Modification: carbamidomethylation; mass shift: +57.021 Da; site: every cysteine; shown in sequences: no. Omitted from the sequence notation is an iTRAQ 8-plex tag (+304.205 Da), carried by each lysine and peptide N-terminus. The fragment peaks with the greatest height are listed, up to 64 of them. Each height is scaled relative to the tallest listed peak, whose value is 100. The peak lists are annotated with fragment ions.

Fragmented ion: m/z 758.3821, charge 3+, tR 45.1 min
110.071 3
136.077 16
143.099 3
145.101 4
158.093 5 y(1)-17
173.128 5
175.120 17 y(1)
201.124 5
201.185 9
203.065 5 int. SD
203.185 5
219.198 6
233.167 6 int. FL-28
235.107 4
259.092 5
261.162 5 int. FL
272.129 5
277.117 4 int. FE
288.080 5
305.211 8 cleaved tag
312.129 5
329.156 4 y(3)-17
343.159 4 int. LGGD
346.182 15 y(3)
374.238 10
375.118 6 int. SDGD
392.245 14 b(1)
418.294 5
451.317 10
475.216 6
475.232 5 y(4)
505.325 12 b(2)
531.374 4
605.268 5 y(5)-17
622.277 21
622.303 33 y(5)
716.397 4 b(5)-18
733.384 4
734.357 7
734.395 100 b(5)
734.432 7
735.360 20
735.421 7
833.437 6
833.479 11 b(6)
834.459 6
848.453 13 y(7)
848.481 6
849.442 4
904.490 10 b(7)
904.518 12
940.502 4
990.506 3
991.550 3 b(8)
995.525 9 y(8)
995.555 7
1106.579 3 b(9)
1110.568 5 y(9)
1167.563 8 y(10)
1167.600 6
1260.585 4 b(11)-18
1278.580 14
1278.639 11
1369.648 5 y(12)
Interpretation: SLGGDVASDGDFLIFEGNR
Reliability: near certain, 99%
Modifications: only the fixed ones
Molecular formula: C92[13C]7H153N26[15N]O34
Calculated monoisotopic mass: 2272.1278 Da
Precursor mass error: -1.5 ppm
Explained intensity: 55%
Bonds covered: 14 of 18
Source protein: Transcription elongation factor SPT5 (SUPT5H, A0ABI7X3F3)
Position in protein: 347-365
Protein's organism: Felis catus
Observed mass: 2272.124 Da
Residues whose order the peaks leave open: G3-D5, G17-N18

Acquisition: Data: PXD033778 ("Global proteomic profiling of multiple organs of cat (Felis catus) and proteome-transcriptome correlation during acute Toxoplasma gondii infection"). Organism(s): Felis catus. Sample conditions: time: 7 days post-infection. Proteolytic enzyme: trypsin. These spectra were measured on TripleTOF 5600.